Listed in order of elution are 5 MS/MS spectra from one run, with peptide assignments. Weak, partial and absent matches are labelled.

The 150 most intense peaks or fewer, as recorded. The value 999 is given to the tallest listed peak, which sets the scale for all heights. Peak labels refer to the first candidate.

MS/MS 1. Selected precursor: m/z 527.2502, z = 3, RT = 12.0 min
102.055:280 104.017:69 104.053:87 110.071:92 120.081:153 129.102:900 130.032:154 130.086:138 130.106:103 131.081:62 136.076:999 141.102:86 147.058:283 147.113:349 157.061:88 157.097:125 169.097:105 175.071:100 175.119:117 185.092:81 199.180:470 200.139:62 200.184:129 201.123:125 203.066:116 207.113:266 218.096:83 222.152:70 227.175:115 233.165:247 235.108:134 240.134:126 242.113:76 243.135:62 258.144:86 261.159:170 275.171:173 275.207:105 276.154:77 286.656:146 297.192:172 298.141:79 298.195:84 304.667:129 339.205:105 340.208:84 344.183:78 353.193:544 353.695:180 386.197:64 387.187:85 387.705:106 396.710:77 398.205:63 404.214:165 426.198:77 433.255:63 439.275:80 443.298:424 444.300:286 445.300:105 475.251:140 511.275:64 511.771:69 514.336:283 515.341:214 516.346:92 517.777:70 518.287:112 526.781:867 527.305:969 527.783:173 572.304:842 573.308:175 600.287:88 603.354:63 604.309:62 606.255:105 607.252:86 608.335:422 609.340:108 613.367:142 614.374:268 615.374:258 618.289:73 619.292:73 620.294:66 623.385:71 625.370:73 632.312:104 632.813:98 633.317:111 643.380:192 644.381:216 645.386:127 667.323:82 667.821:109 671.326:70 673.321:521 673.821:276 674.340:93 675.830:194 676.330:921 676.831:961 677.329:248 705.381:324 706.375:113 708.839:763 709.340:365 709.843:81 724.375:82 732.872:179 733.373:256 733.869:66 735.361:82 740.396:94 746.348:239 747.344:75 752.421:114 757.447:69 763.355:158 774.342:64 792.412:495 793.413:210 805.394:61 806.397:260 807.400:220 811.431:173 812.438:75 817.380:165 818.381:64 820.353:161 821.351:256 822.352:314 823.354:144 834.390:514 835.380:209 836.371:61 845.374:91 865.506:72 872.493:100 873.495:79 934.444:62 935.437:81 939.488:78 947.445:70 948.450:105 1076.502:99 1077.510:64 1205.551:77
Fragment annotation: nothing assigned
Top candidate: unidentified

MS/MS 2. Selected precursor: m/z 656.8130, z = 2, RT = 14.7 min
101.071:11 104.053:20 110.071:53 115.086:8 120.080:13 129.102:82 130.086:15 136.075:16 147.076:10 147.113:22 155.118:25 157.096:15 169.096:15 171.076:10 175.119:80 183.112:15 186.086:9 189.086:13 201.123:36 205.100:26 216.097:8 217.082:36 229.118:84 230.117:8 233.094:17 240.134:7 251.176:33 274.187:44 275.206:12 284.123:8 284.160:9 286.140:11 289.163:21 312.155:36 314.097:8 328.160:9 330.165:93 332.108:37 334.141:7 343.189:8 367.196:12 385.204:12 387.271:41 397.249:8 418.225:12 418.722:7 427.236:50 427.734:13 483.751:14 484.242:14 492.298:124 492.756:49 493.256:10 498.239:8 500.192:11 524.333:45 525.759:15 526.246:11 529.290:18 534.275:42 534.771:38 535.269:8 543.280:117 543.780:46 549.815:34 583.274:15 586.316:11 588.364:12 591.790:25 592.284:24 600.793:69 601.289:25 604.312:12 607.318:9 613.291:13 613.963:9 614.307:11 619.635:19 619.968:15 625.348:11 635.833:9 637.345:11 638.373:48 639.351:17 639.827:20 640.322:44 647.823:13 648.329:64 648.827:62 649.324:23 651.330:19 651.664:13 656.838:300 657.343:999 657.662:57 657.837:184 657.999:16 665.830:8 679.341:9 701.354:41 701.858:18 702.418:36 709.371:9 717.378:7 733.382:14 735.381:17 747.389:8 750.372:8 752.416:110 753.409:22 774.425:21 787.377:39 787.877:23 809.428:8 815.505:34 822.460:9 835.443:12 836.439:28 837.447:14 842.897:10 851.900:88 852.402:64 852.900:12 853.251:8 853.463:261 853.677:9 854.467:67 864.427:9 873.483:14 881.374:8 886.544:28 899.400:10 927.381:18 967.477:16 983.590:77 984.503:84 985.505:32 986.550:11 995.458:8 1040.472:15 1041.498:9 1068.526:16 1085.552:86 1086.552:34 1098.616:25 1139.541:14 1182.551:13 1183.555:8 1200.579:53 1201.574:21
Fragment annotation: nothing assigned
Top candidate: unassigned
Several fragments fit a peptide of similar m/z: LDTMTNNHLVR, 2+, precursor 657.33. Ions: 175.12 (y1), 229.12 (b2), 274.19 (y2), 330.17 (b3), 387.27 (y3), 524.33 (y4), 638.37 (y5), 752.42 (y6), 853.46 (y7), 984.50 (y8), 1085.55 (y9), 1200.58 (y10)

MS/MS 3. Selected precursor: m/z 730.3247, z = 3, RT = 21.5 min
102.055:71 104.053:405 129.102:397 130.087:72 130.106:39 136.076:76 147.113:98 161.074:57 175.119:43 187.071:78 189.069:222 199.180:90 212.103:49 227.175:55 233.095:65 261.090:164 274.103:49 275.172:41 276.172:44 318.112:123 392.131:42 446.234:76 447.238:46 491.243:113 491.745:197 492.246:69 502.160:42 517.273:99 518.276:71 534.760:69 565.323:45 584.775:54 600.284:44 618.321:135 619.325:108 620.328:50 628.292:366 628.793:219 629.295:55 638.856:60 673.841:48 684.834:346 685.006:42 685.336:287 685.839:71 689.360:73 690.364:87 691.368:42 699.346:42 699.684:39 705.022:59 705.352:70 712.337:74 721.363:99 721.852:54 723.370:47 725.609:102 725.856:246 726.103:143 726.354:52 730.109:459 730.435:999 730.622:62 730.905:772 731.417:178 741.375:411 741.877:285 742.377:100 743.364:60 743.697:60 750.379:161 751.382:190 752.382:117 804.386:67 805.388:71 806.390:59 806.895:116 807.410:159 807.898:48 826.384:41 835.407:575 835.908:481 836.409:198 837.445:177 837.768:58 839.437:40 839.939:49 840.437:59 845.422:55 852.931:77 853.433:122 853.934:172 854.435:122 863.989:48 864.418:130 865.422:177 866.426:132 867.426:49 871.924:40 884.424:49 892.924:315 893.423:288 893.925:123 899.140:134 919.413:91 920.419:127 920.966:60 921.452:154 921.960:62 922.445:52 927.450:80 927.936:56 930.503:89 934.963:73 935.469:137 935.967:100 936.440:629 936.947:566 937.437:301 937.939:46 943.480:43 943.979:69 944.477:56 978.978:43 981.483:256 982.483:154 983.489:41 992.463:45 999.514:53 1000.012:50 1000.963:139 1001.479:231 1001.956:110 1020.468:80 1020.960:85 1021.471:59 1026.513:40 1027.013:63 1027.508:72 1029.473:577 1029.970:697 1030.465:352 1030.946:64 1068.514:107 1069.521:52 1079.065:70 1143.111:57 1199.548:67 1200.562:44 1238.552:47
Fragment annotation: nothing assigned
Top candidate: no confident match
Several fragments fit a peptide of similar m/z: RLYTTDNPNVLRMEYKDDATAGNGAK, 4+, precursor 729.11. Ions: 147.11 (y1), 275.17 (y3), 446.23 (y5), 517.27 (y6), 618.32 (y7), 689.36 (y8), 750.38 (b6), 804.39 (y9), 864.42 (b7), 919.41 (y10)

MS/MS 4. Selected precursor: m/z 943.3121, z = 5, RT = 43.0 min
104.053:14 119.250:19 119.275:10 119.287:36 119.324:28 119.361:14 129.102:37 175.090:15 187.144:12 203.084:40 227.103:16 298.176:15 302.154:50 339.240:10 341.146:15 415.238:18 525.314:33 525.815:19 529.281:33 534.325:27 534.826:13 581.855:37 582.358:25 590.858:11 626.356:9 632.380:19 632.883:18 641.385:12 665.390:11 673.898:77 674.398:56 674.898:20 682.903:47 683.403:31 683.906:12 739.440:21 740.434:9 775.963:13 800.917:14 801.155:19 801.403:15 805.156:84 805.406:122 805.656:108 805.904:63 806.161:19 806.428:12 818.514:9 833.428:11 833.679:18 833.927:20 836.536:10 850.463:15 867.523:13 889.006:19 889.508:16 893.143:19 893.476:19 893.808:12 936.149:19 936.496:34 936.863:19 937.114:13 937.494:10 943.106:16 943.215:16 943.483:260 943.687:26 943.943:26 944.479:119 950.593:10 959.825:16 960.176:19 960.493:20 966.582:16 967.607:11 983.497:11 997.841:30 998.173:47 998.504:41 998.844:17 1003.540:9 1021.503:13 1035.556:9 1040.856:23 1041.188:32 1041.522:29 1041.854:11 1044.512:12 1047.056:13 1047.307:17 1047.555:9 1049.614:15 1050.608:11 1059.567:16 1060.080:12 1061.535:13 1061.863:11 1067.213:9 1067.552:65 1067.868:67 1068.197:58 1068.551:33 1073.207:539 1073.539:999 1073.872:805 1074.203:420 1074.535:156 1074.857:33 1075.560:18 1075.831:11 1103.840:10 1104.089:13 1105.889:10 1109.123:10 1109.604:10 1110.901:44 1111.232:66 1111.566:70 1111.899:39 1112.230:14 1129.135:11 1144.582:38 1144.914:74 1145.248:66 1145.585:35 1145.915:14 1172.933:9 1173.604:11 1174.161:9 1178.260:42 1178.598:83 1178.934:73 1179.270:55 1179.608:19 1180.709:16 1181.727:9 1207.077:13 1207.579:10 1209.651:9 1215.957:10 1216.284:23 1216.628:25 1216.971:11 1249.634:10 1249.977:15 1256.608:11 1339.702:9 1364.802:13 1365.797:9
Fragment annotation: nothing assigned
Top candidate: unidentified

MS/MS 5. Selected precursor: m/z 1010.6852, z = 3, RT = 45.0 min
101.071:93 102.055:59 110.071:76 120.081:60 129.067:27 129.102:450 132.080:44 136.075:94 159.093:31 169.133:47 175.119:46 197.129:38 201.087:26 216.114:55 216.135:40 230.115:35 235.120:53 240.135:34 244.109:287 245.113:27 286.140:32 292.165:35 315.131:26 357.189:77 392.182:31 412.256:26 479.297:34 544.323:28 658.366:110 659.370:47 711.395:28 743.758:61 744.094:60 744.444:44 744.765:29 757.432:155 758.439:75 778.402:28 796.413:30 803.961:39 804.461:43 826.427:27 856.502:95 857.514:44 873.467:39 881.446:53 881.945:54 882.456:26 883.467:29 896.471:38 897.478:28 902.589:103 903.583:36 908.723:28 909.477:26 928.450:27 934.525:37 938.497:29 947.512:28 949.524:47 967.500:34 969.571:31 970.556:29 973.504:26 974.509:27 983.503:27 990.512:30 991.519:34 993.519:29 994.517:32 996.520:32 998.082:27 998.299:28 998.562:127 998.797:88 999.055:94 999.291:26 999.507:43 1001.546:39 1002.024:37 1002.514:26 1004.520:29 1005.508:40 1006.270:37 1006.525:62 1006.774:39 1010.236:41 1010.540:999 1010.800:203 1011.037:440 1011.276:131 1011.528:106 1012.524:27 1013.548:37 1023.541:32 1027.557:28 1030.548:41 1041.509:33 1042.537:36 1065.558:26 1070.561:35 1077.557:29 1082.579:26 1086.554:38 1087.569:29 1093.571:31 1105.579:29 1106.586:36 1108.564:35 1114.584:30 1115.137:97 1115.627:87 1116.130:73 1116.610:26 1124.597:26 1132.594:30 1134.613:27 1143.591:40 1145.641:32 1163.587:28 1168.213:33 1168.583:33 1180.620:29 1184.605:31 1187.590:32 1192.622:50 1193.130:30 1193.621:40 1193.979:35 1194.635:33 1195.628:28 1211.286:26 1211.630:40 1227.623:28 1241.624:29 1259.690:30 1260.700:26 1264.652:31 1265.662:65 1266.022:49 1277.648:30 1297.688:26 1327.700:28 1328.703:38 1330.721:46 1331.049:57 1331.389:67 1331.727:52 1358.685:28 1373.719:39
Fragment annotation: nothing assigned
Top candidate: none found

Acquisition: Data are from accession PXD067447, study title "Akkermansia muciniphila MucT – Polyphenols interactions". The origin of the sample is Akkermansia muciniphila ATCC BAA-835. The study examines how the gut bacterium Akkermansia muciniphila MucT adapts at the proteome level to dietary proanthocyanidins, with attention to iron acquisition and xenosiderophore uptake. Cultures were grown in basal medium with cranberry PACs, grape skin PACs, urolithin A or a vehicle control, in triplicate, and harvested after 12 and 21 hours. Cell pellets lysed by sonication in Tris buffer, proteins reduced, alkylated and trypsin digested; peptides analysed by nanoLC-MS/MS on an nLC1000 with an Orbitrap Exploris 480. Sample conditions: strain: MucT (ATCC BAA-835); material: cells; medium: basal medium; treatment: vehicle control; time: 21 h. Cleavage enzyme: trypsin. Instrument: Orbitrap Exploris 480 (fragmentation by HCD).